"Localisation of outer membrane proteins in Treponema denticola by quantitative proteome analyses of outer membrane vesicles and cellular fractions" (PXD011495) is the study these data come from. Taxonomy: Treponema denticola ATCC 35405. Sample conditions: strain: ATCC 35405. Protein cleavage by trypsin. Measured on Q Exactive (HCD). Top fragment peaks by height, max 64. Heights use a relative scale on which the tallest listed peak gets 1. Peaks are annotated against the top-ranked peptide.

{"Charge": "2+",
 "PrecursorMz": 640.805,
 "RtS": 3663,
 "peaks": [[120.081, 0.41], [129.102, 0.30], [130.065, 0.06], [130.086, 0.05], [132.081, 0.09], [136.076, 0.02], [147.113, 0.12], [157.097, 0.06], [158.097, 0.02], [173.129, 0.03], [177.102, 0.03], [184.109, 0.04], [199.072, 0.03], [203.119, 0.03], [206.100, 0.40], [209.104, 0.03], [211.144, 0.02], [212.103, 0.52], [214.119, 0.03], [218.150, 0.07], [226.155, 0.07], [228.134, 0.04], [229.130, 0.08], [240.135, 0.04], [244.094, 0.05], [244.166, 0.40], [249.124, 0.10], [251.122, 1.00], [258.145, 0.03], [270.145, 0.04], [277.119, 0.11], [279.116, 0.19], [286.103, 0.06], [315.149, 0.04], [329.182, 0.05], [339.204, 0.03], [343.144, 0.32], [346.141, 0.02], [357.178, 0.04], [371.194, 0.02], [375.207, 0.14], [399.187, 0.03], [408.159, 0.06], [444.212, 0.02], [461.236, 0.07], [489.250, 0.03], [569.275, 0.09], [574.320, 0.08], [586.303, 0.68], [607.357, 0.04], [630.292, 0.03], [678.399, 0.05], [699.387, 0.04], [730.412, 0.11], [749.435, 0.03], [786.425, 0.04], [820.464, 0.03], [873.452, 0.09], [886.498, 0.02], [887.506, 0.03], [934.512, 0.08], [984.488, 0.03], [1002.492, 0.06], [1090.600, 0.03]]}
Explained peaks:
ion	m/z
y1 +K	147.113
y2 +P	244.166
y3 +M	375.207
y4 +N	489.250
y5 +P	586.303
y6 +I	699.387
y7 +S	786.425
y8 +S	873.452
y9 +E	1002.492
b2 +MF	279.116
b3 +E	408.159
y1-18	129.102
y1-17	130.086
y2-18	226.155
y5-17	569.275
y9-18	984.488
a2	251.122
internal PN-28	184.109
internal IP	211.144
internal PN	212.103
internal FE-28	249.124
internal FE	277.119
internal PNM	343.144
F immonium	120.081
Rank 1: MFESSIPNMPK
Reliability: confident, 99%
Modified residues: none
Calculated monoisotopic mass: 1279.5941 Da
Organism: Treponema denticola
Neutral mass: 1279.595 Da
Order not fixed by the main ion series: M1-F2
Likely co-fragmented peptide: GVTVIHAAAGGVGVGVINEAK [z=3] - b2 157.097, y2 218.150, b3 258.145, y4 461.236, y5 574.320, b6 607.357, b7 678.399, y7 730.412, b8 749.435, b9 820.464, y9 886.498, b11 934.512, b13 1090.600